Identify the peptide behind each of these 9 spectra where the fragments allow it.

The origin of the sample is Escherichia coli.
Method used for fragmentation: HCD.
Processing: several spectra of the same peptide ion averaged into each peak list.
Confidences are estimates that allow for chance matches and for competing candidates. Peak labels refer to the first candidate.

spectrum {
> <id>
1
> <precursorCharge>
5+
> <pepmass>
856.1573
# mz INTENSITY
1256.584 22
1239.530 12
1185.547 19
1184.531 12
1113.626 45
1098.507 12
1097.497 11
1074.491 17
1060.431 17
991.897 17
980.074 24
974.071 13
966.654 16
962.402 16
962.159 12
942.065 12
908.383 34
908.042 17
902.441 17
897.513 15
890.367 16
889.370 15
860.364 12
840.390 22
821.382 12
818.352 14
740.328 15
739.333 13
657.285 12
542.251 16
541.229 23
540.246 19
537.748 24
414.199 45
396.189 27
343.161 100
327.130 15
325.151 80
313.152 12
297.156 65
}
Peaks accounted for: b3-H2O = 325.151, b3 = 343.161, b4-H2O = 396.189, b4 = 414.199, y9^2+ = 537.748, int PNNVD = 540.246, y4 = 542.251, y5 = 657.285, b7 = 739.333, b8-NH3 = 821.382, y24^3+ = 860.364, y25^3+ = 889.370, y26^3+ = 908.383, y27^3+ = 942.065, y18^2+ = 991.897, y19^2+ = 1060.431, y9 = 1074.491, b12 = 1239.530
Matches:
1) ENVAPNNVDNN(+0.98)GVN(+0.98)TGSGGTMLHSDGSSMNN(+0.98)DGMTKDEEHK (0.05)
2) ENVAPNNVDNN(+0.98)GVN(+0.98)TGSGGTMLHSDGSSMN(+0.98)NDGMTKDEEHK (0.05)
3) ENVAPNN(+0.98)VDN(+0.98)N(+0.98)GVNTGSGGTMLHSDGSSMNNDGMTKDEEHK (0.05)
4) ENVAPNN(+0.98)VDNN(+0.98)GVNTGSGGTMLHSDGSSMNN(+0.98)DGMTKDEEHK (0.05)
These differ only in where the modification sits.

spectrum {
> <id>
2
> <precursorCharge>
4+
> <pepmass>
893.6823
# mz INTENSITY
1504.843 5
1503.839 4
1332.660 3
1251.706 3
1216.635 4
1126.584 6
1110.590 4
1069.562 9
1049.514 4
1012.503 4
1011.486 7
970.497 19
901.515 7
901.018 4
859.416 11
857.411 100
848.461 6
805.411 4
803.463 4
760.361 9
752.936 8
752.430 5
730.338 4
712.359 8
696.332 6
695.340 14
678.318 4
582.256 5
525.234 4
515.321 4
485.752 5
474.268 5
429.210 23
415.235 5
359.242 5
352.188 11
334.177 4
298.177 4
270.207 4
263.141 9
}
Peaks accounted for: y3 = 359.242, int PVFA = 415.235, y8^2+ = 429.210, y4 = 474.268, y9^2+ = 485.752, b5-H2O = 525.234, b6-H2O = 582.256, b7-H2O = 695.340, b7-H2O iso1 = 696.332, y7 = 760.361, y8 = 857.411, y9 = 970.497, y10 = 1069.562, y11 = 1216.635
Matches:
1) EANN(+0.98)LGIPVFAIVDTN(+0.98)SDPDGVDFVIPGNDDAIR (0.30)
2) EAN(+0.98)NLGIPVFAIVDTN(+0.98)SDPDGVDFVIPGNDDAIR (0.30)
These differ only in where the modification sits.

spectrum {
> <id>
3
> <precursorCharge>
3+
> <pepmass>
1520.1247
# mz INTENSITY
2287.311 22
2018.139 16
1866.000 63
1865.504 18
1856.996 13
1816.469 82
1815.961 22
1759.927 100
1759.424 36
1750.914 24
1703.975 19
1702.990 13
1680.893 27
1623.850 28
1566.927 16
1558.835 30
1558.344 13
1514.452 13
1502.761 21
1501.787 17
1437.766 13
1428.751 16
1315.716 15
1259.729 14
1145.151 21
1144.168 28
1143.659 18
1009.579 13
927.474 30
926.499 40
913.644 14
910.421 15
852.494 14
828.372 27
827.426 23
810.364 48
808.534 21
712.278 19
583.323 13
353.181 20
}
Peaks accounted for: b3-H2O = 353.181, b6-NH3 = 712.278, y7 = 808.534, b7-H2O = 810.364, b7 = 828.372, y15^2+ = 852.494, b8-NH3 = 910.421, y19^2+ = 1009.579, y22^2+ = 1144.168, y25^2+ = 1315.716, y27-H2O^2+ = 1428.751, y27^2+ = 1437.766, prec-NH3^3+ = 1514.452, y29^2+ = 1558.835, y14 = 1566.927, y31^2+ = 1680.893, y15 = 1703.975, y33-H2O^2+ = 1750.914, y33^2+ = 1759.927, y34^2+ = 1816.469, y35^2+ = 1866.000, y19 = 2018.139, y22 = 2287.311
Matches:
1) EQLEDNVVLGTLMLEQ(+0.98)DEVDGLVSGAVHTTAN(+0.98)TIRPPLQLIK (0.75)
2) EQLEDN(+0.98)VVLGTLMLEQDEVDGLVSGAVHTTAN(+0.98)TIRPPLQLIK (0.10)
These differ only in where the modification sits.

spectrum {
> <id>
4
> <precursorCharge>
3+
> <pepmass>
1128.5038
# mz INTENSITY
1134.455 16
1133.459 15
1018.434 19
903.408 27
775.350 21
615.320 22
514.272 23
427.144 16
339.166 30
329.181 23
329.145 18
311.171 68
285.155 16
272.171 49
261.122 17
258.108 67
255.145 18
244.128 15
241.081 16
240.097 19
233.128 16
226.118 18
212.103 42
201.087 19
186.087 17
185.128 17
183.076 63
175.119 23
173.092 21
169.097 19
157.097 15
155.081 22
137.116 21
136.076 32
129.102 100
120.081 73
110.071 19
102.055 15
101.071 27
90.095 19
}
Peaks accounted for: immonium Q = 101.071, a1 = 102.055, immonium F = 120.081, int GV-CO = 129.102, int GV = 157.097, a2 = 173.092, y1 = 175.119, b2-H2O = 183.076, int LA = 185.128, int AN = 186.087, b2 = 201.087, int NP = 212.103, b3-H2O = 240.097, int DK = 244.128, y2-NH3 = 255.145, b3 = 258.108, y2 = 272.171, int GVQ = 285.155, int QEA = 329.145, b4-H2O = 339.166, y5 = 514.272, y6 = 615.320, y7 = 775.350, y8 = 903.408, y9 = 1018.434, y10 = 1133.459, y10 iso1 = 1134.455
Matches:
1) EAGVQEADFLAN(+0.98)VDKLSEDAFDDQC(+57.02)TGANPR (0.90)

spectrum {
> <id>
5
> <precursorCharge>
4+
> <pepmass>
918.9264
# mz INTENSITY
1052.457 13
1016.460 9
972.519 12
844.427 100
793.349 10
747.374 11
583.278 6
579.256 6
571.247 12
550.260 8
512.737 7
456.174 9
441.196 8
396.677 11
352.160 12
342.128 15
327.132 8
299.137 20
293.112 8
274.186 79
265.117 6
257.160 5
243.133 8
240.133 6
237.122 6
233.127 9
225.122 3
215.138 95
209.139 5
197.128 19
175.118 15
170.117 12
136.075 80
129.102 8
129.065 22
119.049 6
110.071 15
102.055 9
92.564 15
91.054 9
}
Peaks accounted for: a1 = 102.055, immonium H = 110.071, immonium Y = 136.075, y1 = 175.118, a2 = 215.138, b2-H2O = 225.122, int TY-CO = 237.122, b2 = 243.133, y2-NH3 = 257.160, int TY = 265.117, y2 = 274.186, int YE = 293.112, int YY-CO = 299.137, int YY = 327.132, int PDE = 342.128, int HVD = 352.160, int PDEV = 441.196, int YYE = 456.174, int PPFND = 571.247, y6 = 747.374, y7 = 844.427, y8 = 972.519, b9-H2O = 1016.460
Matches:
1) EIPDEVHVDPYLCTYYYEIN(+0.98)N(+0.98)QKPPFNDVR (0.60)

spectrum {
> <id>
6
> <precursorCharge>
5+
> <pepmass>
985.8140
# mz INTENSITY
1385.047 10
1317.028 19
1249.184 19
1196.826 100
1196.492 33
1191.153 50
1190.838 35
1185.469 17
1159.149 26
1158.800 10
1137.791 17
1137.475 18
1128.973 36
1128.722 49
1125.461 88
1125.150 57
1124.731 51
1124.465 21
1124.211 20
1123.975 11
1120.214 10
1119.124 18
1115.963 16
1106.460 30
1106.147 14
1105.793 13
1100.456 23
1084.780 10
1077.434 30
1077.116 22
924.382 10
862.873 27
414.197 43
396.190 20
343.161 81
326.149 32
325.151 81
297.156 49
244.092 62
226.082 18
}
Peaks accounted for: b2-H2O = 226.082, b2 = 244.092, b3-H2O = 325.151, int PNN = 326.149, b3 = 343.161, b4-H2O = 396.190, b4 = 414.197, y14^2+ = 862.873, y30^3+ = 1105.793, y33^3+ = 1196.492, y33^3+ iso1 = 1196.826, y24^2+ = 1385.047
Matches:
1) ENVAPNNVDNN(+0.98)GVNTGSGGTMLHSDGSSMNNDGMTKDEEHKNTM(+15.99)C(+57.02)K (0.20)
2) ENVAPNNVDNNGVNTGSGGTMLHSDGSSMNN(+0.98)DGMTKDEEHKNTM(+15.99)C(+57.02)K (0.10)
3) ENVAPNNVDNNGVNTGSGGTMLHSDGSSMN(+0.98)NDGMTKDEEHKNTM(+15.99)C(+57.02)K (0.10)
These differ only in where the modification sits.

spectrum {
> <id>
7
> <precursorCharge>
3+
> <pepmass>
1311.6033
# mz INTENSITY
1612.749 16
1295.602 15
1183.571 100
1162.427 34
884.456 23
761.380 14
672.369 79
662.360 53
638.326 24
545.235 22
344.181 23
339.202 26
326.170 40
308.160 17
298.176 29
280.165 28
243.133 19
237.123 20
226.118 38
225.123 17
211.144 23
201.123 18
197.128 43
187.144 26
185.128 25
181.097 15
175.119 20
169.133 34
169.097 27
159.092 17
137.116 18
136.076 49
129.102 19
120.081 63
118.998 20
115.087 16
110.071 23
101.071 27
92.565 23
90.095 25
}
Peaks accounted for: immonium Q = 101.071, immonium F = 120.081, immonium Y = 136.076, y1 = 175.119, b2-H2O = 225.123, b2 = 243.133, int PVT-H2O = 280.165, int PVT = 298.176, b3-H2O = 326.170, int IQP = 339.202, b3 = 344.181, y5 = 638.326, y7 = 884.456, y10 = 1183.571, y14 = 1612.749
Matches:
1) ELTIQPGC(+57.02)SSGQACEN(+0.98)ALPVTYSNVEPSDFVQTFSR (0.55)

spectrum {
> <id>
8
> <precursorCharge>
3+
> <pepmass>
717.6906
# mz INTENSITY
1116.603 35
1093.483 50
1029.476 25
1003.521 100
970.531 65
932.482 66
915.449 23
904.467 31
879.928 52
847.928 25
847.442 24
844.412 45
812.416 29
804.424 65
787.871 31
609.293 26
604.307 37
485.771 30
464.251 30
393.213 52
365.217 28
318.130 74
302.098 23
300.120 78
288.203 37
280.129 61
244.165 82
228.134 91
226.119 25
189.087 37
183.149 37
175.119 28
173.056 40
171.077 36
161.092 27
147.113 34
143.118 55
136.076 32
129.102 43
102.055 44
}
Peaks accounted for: immonium E = 102.055, y1-H2O = 129.102, y1 = 147.113, b3 = 280.129, a4 = 365.217, b4 = 393.213, b5 = 464.251, y10^2+ = 609.293, y13^2+ = 787.871, y14-CH4SO^2+ = 812.416, y14^2+ = 844.412, y15-CH4SO^2+ = 847.928, y15^2+ = 879.928
Matches:
1) E(-18.01)APLAIELDHDKVMNM(+15.99)QAK (0.50)
2) E(-18.01)APLAIELDHDKVM(+15.99)NMQAK (0.40)
These differ only in where the modification sits.

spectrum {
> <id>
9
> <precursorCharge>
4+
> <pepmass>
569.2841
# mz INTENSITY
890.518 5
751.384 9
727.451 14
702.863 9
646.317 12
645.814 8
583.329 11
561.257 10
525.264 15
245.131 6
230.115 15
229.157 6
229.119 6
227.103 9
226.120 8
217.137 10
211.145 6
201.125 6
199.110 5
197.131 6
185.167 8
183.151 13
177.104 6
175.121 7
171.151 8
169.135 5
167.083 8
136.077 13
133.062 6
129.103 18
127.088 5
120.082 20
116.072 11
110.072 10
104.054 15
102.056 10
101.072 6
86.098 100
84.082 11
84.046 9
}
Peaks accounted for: a1 = 84.046, immonium K-NH3 = 84.082, immonium L/I = 86.098, immonium Q = 101.072, immonium E = 102.056, immonium M = 104.054, immonium Y = 136.077, y1 = 175.121, y6 = 727.451, y7 = 890.518
Matches:
1) E(-18.01)MLLDAMEN(+0.98)PEKYPQLTIR (0.60)